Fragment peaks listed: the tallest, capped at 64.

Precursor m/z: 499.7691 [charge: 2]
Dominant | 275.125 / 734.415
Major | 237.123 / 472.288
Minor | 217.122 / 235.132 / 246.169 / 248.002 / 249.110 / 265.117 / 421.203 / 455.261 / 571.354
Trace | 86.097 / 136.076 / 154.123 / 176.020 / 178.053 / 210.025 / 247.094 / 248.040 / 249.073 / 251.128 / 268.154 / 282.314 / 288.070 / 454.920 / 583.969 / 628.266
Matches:
1. TYYVPSLR 0.90
PTMs: none; Elemental formula: C47H71N11O13; Matched intensity: 59%; Order not shown by the fragments: T1-Y2, P5-R8
Peak assignments:
734.415  y6
472.288  y4
237.123  a2
571.354  y5
265.117  b2
455.261  y4-NH3
136.076  Y immonium
86.097  L/I immonium

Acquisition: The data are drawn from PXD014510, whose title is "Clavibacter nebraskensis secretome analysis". Material from Clavibacter nebraskensis NCPPB 2581 was analysed. Sample conditions: material: bacterial secretome; strain: DOAB232 (weakly aggressive); medium: tomato xylem sap (non-host). Digestion: trypsin. Spectra from Q Exactive.